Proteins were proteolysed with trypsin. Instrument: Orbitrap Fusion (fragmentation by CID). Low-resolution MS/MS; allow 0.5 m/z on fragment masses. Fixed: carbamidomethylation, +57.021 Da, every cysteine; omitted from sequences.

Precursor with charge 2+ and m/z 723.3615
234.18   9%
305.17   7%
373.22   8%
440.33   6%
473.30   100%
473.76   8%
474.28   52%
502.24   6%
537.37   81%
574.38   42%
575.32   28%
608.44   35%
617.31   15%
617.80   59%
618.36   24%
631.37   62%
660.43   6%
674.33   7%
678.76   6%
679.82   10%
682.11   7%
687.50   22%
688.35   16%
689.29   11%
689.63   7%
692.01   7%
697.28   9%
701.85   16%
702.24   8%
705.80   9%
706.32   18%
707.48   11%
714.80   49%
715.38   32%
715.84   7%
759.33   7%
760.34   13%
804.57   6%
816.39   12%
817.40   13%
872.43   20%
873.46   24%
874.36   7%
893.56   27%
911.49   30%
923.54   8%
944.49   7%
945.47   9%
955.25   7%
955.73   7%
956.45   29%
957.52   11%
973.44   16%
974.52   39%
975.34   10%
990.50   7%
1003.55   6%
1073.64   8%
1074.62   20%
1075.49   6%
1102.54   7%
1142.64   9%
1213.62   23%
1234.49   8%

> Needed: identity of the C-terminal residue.
Lysine, written K.

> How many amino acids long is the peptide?
13 residues long.

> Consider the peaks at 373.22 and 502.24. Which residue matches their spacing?
The interval measures 129.02 and matches glutamate (E), residue mass 129.04.

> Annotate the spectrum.
234.18 y2 +SK, 305.17 y3 +A, 473.30 y5 +PA, 574.38 y6 +T, 687.50 y7 +L, 816.39 y8 +E, 944.49 y9 +Q, 1073.64 y10 +E, 537.37 y10++, 617.31 y11++ +C, 674.33 y12++ +L, 373.22 b3 +VLC, 502.24 b4 +E, 759.33 b6 +QE, 872.43 b7 +L, 973.44 b8 +T, 608.44 y11-H2O++, 956.45 b8-NH3, 945.47 a8, 714.80 prec-H2O++, 957.52 b8-NH3 iso1

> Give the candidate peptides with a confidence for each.
VLCEQELTPAASK
Est. probability: 99%